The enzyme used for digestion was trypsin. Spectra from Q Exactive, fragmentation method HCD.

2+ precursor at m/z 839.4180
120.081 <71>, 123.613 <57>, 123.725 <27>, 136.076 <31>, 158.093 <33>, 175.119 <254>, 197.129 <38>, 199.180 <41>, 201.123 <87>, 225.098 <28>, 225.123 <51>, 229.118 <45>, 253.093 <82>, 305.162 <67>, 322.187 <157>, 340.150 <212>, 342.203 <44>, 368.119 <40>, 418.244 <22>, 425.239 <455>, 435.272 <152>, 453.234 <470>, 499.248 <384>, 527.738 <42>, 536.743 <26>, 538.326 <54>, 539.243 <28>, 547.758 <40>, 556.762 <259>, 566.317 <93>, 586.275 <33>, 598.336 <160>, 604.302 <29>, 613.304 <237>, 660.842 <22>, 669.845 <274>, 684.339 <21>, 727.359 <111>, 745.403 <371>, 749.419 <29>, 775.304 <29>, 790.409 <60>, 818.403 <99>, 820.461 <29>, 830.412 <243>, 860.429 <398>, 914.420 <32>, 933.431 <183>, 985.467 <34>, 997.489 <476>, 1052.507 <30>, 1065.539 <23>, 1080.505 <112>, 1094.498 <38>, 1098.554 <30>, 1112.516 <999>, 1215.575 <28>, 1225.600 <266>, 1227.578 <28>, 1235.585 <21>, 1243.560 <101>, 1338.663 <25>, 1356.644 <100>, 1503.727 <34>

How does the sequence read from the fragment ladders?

Charge 2+ and m/z 839.4180 put the neutral mass of the precursor at 1676.821 Da.

y series, C-terminal residue first, counted from water plus a proton (19.018):
y1 175.119: +156.101 = R
y2 322.187: +147.068 = F
y3 435.272: +113.085 = L/I
y4 598.336: +163.064 = Y
y5 745.403: +147.067 = F
y6 860.429: +115.026 = D
y7 997.489: +137.060 = H
y8 1112.516: +115.027 = D
y9 1225.600: +113.084 = L/I
Last y ion to whole peptide (MH+): 452.23 = a stretch of undetermined residues

Starting from a proton (1.007), the b series reads from the N-terminus:
b 225.123: +224.116 = a stretch of undetermined residues
b 340.150: +115.027 = D
b 453.234: +113.084 = L/I
b 566.317: +113.083 = L/I
b 818.403: +252.086 = possibly D + H (order not shown)
b 933.431: +115.028 = D
b 1080.505: +147.074 = F
b 1243.560: +163.055 = Y
b 1356.644: +113.084 = L/I
b 1503.727: +147.083 = F
Remainder from the last b ion to MH+ minus water: 156.09 = R

Putting the steps together: (224.116 Da)DLLDHDFYLFR. This is not a full sequence. L = Leu or Ile.

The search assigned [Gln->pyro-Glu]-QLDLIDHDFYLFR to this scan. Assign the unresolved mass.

[Gln->pyro-Glu]-QL accounts for the 224.116 gap (calc. 224.116).
Peptide mass: 1676.820 Da (calculated).

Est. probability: 99%
Identified fragments: 1112.516: y8; 997.489: y7; 453.234: b4; 425.239: a4; 860.429: y6; 499.248: y7++; 745.403: y5; 669.845: y10++; 1225.600: y9; 556.762: y8++; 175.119: y1; 830.412: prec-H2O++; 613.304: y9++; 340.150: b3; 933.431: b8; 598.336: y4; 322.187: y2; 435.272: y3; 1080.505: b9; 727.359: y11++; 1243.560: b10; 1356.644: b11; 818.403: b7; 566.317: b5; 201.123: internal LD-CO; 253.093: internal DH; 120.081: imm(F); 305.162: y2-NH3; 790.409: a7; 538.326: a5; 225.123: b2; 229.118: internal LD; 342.203: internal LDL; 368.119: internal DHD; 547.758: y8-H2O++; 197.129: a2; 1094.498: y8-H2O; 1503.727: b12; 158.093: y1-NH3; 136.076: imm(Y); 1052.507: a9; 604.302: y9-H2O++; 225.098: internal DH-CO; 1215.575: a10; 418.244: y3-NH3; 660.842: y10-H2O++